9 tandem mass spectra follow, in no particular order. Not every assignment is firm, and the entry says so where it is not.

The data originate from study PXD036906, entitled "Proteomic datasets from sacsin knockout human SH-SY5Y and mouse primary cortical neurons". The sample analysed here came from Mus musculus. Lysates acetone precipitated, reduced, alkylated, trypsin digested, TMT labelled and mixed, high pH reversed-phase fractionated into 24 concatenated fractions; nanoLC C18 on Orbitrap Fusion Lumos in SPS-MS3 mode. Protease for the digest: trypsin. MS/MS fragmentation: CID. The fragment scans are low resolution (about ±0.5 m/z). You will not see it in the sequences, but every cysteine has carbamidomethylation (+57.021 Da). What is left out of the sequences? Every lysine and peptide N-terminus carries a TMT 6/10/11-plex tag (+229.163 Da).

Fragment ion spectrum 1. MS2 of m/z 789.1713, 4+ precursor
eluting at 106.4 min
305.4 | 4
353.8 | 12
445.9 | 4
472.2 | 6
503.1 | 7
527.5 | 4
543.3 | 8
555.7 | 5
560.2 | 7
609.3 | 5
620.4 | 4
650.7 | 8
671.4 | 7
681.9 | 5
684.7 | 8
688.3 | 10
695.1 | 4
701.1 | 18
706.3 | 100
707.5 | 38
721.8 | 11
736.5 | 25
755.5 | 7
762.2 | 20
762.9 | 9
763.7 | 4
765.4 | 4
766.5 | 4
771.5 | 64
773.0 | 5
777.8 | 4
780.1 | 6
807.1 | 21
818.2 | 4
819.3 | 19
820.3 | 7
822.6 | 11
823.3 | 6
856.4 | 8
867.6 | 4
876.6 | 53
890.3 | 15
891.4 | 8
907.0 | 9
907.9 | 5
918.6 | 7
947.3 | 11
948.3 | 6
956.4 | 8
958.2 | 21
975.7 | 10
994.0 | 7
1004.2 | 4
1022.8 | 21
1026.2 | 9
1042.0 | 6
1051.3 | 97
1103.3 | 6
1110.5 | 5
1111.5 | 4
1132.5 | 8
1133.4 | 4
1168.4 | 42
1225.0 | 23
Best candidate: IVMDSGDGVTHTVPIYEGYALPHAILR, probability 0.99
PTMs: only the fixed ones
Monoisotopic mass: 3152.6531 Da
Precursor neutral mass: 3152.656 Da
Peak annotations:
mz,ion
472.2,y4
609.3,y5
706.3,y6
353.8,y6^2
819.3,y7
890.3,y8
1110.5,y10
555.7,y10^2
620.4,y11^2
807.1,y14^2
856.4,y15^2
907.0,y16^2
975.7,y17^2
1026.2,y18^2
736.5,y20^3
822.6,y23^3
947.3,b7
1004.2,b8
1103.3,b9
721.8,b12^2
771.5,b13^2
876.6,b15^2
958.2,b16^2
1022.8,b17^2
1051.3,b18^2
1132.5,b19^2
1168.4,b20^2
762.2,b13-H2O^2
688.3,b4 or y6-H2O
707.5,y6 M+1
820.3,y7 M+1
891.4,y8 M+1
948.3,b7 M+1
1111.5,y10 M+1

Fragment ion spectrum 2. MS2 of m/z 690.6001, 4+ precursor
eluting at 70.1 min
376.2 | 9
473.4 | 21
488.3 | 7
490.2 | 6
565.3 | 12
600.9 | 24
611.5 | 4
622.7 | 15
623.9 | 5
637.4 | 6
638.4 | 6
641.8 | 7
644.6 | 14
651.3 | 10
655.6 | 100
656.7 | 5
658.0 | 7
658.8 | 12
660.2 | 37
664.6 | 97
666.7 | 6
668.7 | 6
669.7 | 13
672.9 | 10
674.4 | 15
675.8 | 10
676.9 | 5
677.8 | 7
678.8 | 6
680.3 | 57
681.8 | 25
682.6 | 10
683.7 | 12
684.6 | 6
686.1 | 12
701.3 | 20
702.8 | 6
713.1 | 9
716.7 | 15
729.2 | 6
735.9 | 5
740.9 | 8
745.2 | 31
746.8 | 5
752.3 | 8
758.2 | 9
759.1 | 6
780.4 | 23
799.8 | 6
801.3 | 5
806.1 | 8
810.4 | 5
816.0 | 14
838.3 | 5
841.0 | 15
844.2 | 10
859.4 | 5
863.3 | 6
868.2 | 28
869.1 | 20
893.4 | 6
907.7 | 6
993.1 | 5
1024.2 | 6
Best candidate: DQALKDDDAETGLTDGEEK with a sodium ion in place of a proton (+21.982 Da); the site is not settled, probability 0.90
Precursor neutral mass: 2758.371 Da
Peak annotations:
mz,ion
376.2,y1
600.9,y9^2
701.3,y11^2
816.0,y13^2
473.4,b2
565.3,b6^2
680.3,b8^2
780.4,b10^2
859.4,b12^2
1024.2,b15^2
488.3,y2-NH3
638.4,y3-H2O
810.4,y5-H2O
686.1,parent-H2O^4

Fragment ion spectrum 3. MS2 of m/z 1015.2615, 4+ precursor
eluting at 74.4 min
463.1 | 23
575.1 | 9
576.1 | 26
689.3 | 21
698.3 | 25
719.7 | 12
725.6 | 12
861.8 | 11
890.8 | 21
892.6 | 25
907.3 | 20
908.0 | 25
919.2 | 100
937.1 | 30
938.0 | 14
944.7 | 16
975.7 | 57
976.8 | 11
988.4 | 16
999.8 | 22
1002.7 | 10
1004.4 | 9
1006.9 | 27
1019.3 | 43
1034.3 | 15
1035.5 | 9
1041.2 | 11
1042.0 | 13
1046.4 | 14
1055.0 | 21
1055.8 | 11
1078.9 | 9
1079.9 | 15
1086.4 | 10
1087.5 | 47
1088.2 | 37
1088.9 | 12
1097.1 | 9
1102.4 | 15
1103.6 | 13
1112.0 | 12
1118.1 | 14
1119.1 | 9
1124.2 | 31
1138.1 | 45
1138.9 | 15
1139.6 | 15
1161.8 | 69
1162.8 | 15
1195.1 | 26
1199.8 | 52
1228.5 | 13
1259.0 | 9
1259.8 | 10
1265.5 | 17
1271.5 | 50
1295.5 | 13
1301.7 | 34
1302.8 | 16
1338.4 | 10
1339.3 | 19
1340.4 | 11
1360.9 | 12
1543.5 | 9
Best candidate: ESESCDCLQGFQ[Deamidated]LTHSLGGGTGSGMGTLLISKIR via the M+2 peak, probability 0.15; else ESESCDCLQ[Deamidated]GFQLTHSLGGGTGSGMGTLLISKIR via the M+2 peak, probability 0.10
Precursor neutral mass: 4057.017 Da (M+2 peak)
Peak annotations (top candidate):
mz,ion
1360.9,y10
1086.4,y20^2
575.1,b3
1338.4,b9
1112.0,b17^2

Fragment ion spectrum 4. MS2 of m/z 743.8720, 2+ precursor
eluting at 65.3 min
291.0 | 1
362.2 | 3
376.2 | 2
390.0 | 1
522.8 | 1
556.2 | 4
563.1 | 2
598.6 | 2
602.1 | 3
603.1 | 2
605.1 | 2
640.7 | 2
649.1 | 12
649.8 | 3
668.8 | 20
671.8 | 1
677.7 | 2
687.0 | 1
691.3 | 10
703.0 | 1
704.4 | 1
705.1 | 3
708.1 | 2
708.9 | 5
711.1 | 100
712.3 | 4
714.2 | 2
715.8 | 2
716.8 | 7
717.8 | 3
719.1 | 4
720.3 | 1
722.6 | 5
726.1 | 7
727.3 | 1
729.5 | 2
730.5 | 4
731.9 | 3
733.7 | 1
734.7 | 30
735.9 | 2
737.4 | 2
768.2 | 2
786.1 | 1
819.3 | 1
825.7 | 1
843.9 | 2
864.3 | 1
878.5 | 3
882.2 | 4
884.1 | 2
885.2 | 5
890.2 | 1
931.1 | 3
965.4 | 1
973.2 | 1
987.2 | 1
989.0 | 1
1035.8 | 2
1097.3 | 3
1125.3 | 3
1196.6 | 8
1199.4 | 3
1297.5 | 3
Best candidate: INVYYNEATGN, probability 0.99
PTMs: only the fixed ones
Monoisotopic mass: 1485.7303 Da
Precursor neutral mass: 1485.729 Da
Peak annotations:
mz,ion
362.2,y4
768.2,y7
931.1,y8
556.2,b3
719.1,b4
882.2,b5
1125.3,b7
1196.6,b8
1297.5,b9
691.3,a4
1097.3,a7
734.7,parent-H2O^2
720.3,b4 M+1

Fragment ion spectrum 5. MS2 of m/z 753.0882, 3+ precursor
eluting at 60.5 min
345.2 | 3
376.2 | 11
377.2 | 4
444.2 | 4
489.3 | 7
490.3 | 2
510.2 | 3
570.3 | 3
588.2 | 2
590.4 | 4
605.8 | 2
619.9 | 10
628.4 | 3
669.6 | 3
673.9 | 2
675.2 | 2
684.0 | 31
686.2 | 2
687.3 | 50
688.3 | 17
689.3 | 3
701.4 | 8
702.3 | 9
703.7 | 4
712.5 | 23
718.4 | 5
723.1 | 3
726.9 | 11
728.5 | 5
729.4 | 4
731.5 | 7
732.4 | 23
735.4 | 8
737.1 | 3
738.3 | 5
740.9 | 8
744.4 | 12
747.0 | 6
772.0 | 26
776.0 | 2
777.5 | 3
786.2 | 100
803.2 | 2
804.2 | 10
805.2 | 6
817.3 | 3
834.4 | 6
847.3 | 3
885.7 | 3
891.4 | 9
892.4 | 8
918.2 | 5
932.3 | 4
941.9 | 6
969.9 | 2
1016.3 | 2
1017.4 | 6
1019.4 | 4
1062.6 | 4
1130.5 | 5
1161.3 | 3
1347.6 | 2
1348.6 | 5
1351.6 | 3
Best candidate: HQS[Dehydrated]LGGQYGVQGFPTIK, probability 0.75
Precursor neutral mass: 2256.243 Da
Peak annotations:
mz,ion
376.2,y1
489.3,y2
590.4,y3
687.3,y4
588.2,y9^2
847.3,y14^2
570.3,b9^2
619.9,b10^2
684.0,b11^2
712.5,b12^2
786.2,b13^2
1348.6,b11-H2O
891.4,y6 or a7
377.2,y1 M+1
490.3,y2 M+1
688.3,y4 M+1

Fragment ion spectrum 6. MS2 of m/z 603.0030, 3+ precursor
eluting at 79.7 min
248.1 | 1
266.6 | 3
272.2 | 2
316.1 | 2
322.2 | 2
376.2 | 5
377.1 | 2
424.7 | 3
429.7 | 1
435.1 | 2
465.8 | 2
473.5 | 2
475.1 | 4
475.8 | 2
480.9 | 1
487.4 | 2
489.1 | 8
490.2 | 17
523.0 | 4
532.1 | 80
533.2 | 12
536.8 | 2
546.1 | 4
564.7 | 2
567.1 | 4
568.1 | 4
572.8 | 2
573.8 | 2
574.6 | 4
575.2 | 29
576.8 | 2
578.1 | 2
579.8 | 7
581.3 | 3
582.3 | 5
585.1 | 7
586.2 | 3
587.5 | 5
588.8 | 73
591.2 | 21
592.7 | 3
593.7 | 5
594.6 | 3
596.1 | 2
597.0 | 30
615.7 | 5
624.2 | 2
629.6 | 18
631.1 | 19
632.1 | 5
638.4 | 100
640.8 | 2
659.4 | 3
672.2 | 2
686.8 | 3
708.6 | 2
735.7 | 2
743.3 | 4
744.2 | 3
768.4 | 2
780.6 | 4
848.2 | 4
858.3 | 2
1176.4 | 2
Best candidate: LTEFQTNLVPYPR, probability 0.99
PTMs: only the fixed ones
Monoisotopic mass: 1805.9879 Da
Precursor neutral mass: 1805.987 Da
Peak annotations:
mz,ion
272.2,y2
631.1,y5
588.8,b8^2
638.4,b9^2
629.6,b9-H2O^2
532.1,y4 or b7^2
597.0,parent-H2O^3
632.1,y5 M+1

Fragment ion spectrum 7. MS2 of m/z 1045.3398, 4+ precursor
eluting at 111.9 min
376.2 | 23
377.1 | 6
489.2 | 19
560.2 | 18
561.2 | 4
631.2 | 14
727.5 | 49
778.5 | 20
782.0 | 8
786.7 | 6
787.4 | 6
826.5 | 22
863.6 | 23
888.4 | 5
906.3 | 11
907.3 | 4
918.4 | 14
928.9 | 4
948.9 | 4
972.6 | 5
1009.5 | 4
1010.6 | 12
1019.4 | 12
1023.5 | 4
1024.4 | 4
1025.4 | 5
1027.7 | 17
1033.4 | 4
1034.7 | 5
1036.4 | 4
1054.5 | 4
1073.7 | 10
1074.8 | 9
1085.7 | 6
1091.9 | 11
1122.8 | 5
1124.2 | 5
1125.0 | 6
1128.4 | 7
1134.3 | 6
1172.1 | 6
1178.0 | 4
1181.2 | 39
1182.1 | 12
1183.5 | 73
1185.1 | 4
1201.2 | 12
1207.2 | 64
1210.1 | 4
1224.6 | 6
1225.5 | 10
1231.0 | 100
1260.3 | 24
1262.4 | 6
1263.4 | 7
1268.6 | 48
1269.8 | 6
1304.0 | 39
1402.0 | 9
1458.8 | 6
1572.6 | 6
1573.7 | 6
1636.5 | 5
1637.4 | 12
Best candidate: PQGTNQIQKPTPSPDVTIGTSPVLDEIQFAALK, probability 0.99
PTMs: only the fixed ones
Monoisotopic mass: 4177.3243 Da
Precursor neutral mass: 4177.330 Da
Peak annotations:
mz,ion
376.2,y1
489.2,y2
560.2,y3
631.2,y4
778.5,y5
906.3,y6
1019.4,y7
1263.4,y9
1572.6,y12
826.5,b11^2
918.4,b13^2
1024.4,b15^2
1073.7,b16^2
1181.2,b18^2
1260.3,b20^2
1304.0,b21^2
1402.0,b23^2
1637.4,b27^2
888.4,y6-H2O
727.5,b9^2 or b5
377.1,y1 M+1
561.2,y3 M+1
907.3,y6 M+1
1573.7,y12 M+1

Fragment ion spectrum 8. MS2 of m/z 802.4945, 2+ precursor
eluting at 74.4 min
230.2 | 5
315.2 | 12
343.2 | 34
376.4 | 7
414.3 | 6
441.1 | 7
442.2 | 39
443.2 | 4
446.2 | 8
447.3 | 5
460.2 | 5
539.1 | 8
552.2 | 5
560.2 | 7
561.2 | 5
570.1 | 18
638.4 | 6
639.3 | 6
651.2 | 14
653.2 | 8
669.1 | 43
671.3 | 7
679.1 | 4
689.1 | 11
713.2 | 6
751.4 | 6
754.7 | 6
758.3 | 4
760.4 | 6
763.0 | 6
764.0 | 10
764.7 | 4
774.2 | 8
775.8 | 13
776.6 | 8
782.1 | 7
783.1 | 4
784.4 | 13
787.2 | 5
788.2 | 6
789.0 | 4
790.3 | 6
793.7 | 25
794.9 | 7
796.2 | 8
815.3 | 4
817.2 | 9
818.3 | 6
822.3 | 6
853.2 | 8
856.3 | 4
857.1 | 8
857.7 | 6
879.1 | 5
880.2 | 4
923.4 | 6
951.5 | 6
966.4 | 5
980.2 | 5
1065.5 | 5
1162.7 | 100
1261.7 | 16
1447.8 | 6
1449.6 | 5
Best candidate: LVPVLAENYK, probability 0.99
PTMs: only the fixed ones
Monoisotopic mass: 1602.9751 Da
Precursor neutral mass: 1602.974 Da
Peak annotations:
mz,ion
653.2,y3
782.1,y4
853.2,y5
966.4,y6
1162.7,y8
1261.7,y9
343.2,b1
442.2,b2
638.4,b4
751.4,b5
822.3,b6
951.5,b7
315.2,a1
414.3,a2
539.1,y2 or b3
443.2,b2 M+1
783.1,y4 M+1

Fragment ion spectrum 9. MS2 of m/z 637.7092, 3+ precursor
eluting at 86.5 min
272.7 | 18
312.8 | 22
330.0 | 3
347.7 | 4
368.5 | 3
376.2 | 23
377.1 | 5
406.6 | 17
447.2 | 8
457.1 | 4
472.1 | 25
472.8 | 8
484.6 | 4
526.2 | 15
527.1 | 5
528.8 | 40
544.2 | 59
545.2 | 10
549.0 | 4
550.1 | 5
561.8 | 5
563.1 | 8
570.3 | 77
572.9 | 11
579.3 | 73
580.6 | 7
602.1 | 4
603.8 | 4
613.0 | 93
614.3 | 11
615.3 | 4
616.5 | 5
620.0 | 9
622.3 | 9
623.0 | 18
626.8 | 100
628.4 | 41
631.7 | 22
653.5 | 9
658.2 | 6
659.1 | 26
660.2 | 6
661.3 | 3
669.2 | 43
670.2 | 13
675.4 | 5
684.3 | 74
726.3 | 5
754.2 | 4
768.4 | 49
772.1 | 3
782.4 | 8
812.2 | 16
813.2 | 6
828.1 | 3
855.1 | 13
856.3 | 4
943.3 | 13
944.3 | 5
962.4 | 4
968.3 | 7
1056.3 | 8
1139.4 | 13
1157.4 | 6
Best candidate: no peptide assigned
Precursor neutral mass: 1910.106 Da